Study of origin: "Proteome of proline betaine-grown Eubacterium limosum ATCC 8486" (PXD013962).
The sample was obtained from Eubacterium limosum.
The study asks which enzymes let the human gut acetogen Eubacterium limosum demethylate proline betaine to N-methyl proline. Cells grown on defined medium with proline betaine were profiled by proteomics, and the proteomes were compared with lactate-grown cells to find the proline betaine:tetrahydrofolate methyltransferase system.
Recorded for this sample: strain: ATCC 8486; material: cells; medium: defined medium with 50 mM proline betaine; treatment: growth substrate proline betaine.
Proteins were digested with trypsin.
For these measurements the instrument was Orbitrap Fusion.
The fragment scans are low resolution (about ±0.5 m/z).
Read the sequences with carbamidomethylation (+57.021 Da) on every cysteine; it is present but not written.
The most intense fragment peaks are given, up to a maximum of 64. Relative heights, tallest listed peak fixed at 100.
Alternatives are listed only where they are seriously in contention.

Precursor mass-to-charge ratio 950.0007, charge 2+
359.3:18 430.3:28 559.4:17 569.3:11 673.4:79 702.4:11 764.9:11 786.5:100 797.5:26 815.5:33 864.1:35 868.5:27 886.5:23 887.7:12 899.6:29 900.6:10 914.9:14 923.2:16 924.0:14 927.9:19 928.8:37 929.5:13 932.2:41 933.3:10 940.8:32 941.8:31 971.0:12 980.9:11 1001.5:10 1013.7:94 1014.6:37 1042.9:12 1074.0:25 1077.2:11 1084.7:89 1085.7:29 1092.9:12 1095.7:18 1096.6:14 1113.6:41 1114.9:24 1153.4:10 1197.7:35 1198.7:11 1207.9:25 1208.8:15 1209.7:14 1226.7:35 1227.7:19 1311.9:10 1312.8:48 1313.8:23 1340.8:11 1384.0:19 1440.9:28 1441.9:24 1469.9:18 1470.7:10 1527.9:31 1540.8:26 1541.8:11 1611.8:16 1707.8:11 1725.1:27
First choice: ATAGASGADLANIINEAALR - 0.99
Modified residues: none; Monoisotopic mass: 1897.9858 Da; Matched intensity: 73%; Bonds covered: 15 of 19; Precursor neutral mass: 1897.987 Da
Ions assigned: 359.3 y3 | 430.3 y4 | 559.4 y5 | 569.3 b8-H2O | 673.4 y6 | 702.4 b9 | 786.5 y7 | 797.5 b10-H2O | 815.5 b10 | 864.1 y18(2+) | 868.5 b11-H2O | 886.5 b11 | 887.7 b11 13C | 899.6 y8 | 900.6 y8 13C | 940.8 parent-H2O(2+) | 1013.7 y9 | 1014.6 y9 13C | 1084.7 y10 | 1085.7 y10 13C | 1095.7 b13-H2O | 1113.6 b13 | 1197.7 y11 | 1198.7 y11 13C | 1226.7 b14 | 1227.7 b14 13C | 1312.8 y12 | 1313.8 y12 13C | 1340.8 b15 | 1440.9 y14 | 1441.9 y14 13C | 1469.9 b16 | 1470.7 b16 13C | 1527.9 y15 | 1540.8 b17 | 1541.8 b17 13C | 1611.8 b18 | 1707.8 b19-NH3 | 1725.1 b19